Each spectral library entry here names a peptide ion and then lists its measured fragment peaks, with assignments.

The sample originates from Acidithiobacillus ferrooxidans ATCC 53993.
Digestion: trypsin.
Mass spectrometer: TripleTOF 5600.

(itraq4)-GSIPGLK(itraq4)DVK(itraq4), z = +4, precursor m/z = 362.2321
1) 110.072; 5
2) 120.081; 15
3) 143.109; 10
4) 145.109; 42 <intact tag>
5) 155.087; 11
6) 174.139; 29 <a1>
7) 202.132; 46 <b1>
8) 216.178; 13
9) 228.186; 16
10) 230.161; 9
11) 244.179; 19
12) 245.213; 6
13) 246.197; 6
14) 261.171; 75 <a2>
15) 271.155; 26 <b2-H2O>
16) 273.182; 6
17) 287.172; 6
18) 288.174; 15
19) 289.165; 96 <b2>
20) 291.214; 100 <y1>
21) 296.137; 9
22) 301.209; 29
23) 306.192; 20
24) 329.225; 10
25) 331.190; 6
26) 344.239; 10
27) 348.236; 8
28) 356.252; 15
29) 357.253; 22
30) 360.256; 6
31) 372.243; 9
32) 373.237; 6
33) 374.251; 60 <a3>
34) 384.246; 15
35) 386.295; 8
36) 388.228; 25
37) 389.258; 21 <y4(2+)>
38) 390.286; 75 <y2>
39) 402.248; 46 <b3>
40) 414.262; 11
41) 415.301; 7
42) 416.244; 15
43) 443.310; 18 <int. GLK(itraq4)>
44) 459.314; 18
45) 470.313; 12
46) 487.298; 6 <y3-H2O>
47) 501.329; 10
48) 505.310; 37 <y3>
49) 529.343; 5
50) 539.369; 25
51) 556.323; 6 <b5>
52) 557.356; 7
53) 558.336; 48 <int. GLK(itraq4)D>
54) 633.411; 22
55) 655.396; 12 <int. PGLK(itraq4)D>
56) 675.420; 6
57) 717.495; 7
58) 746.489; 8
59) 803.519; 36
60) 845.545; 9
61) 889.581; 19
62) 900.555; 15
63) 947.612; 32 <y6>
64) 1044.668; 13 <y7>
Estimated confidence: very strong, 99%

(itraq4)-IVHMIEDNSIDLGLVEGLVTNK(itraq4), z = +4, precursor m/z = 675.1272
1) 110.072; 18 <immonium H>
2) 120.080; 26
3) 145.108; 13 <intact tag>
4) 175.120; 10
5) 183.141; 11
6) 216.149; 10
7) 217.131; 10
8) 272.139; 10
9) 280.175; 11
10) 291.214; 40 <y1>
11) 300.163; 10
12) 301.226; 13
13) 312.200; 14
14) 329.233; 40
15) 341.149; 10
16) 372.193; 17
17) 388.241; 13 <y6(2+)>
18) 389.235; 10
19) 402.247; 18
20) 405.252; 22 <y2>
21) 414.328; 15
22) 431.223; 10
23) 440.209; 14
24) 441.265; 10
25) 442.313; 43
26) 455.213; 10
27) 459.239; 22
28) 494.322; 27 <b3>
29) 506.306; 32 <y3>
30) 513.352; 75
31) 565.312; 11
32) 583.299; 12 <b9-H2O(2+)>
33) 584.387; 100
34) 589.327; 10
35) 592.290; 14 <b9(2+)>
36) 595.325; 10
37) 597.337; 11
38) 599.386; 34
39) 603.332; 13
40) 605.355; 20
41) 625.366; 30 <b4>
42) 659.369; 10
43) 683.455; 37
44) 690.320; 19
45) 704.407; 16
46) 706.356; 15 <b11(2+)>
47) 738.450; 16 <b5>
48) 743.376; 10
49) 754.478; 14
50) 774.398; 10
51) 775.433; 16
52) 809.523; 99
53) 815.457; 10
54) 836.449; 10
55) 869.529; 11
56) 873.467; 9
57) 880.557; 39
58) 904.526; 11 <y7>
59) 979.625; 14
60) 981.505; 10 <b17-H2O(2+)>
61) 1067.613; 11
62) 1096.547; 13 <b8>
63) 1321.685; 15
64) 1393.723; 13
Estimated confidence: very strong, 99%

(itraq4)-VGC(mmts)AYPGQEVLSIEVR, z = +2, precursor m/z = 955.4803
1) 136.075; 3 <immonium Y>
2) 145.107; 8
3) 175.121; 3 <y1>
4) 216.181; 4 <a1>
5) 244.177; 6 <b1>
6) 274.187; 9 <y2>
7) 283.147; 4
8) 301.194; 4 <b2>
9) 327.155; 2
10) 343.140; 3
11) 370.218; 11
12) 403.229; 4 <y3>
13) 412.176; 7
14) 413.254; 4
15) 422.195; 12 <a3>
16) 441.261; 15
17) 450.194; 18 <b3>
18) 458.292; 2
19) 480.225; 3
20) 483.257; 3
21) 490.263; 3
22) 493.237; 15 <a4>
23) 511.244; 4
24) 516.300; 4
25) 521.235; 42 <b4>
26) 575.242; 2
27) 603.356; 6 <y5>
28) 605.319; 3 <y11-NH3(2+)>
29) 622.302; 3
30) 624.340; 3 <int. PGQEVL>
31) 656.294; 24
32) 683.369; 2
33) 684.295; 32 <b5>
34) 693.352; 3
35) 711.356; 2
36) 716.435; 8 <y6>
37) 742.423; 3
38) 786.427; 3
39) 792.416; 3
40) 806.462; 5
41) 815.500; 10 <y7>
42) 921.427; 2
43) 944.542; 6 <y8>
44) 953.468; 4
45) 1052.554; 3
46) 1055.574; 4 <y9-NH3>
47) 1062.532; 3
48) 1072.576; 3
49) 1095.453; 6 <b9>
50) 1129.637; 14 <y10>
51) 1194.551; 5 <b10>
52) 1203.573; 2
53) 1208.669; 12 <y11-H2O>
54) 1217.575; 3
55) 1226.675; 100 <y11>
56) 1232.595; 3
57) 1371.761; 5
58) 1389.738; 17 <y12>
59) 1389.746; 2
60) 1460.788; 15 <y13>
61) 1609.795; 6 <y14>
62) 1666.796; 31 <y15>
63) 1765.872; 19
64) 1891.943; 4
Estimated confidence: very strong, 99%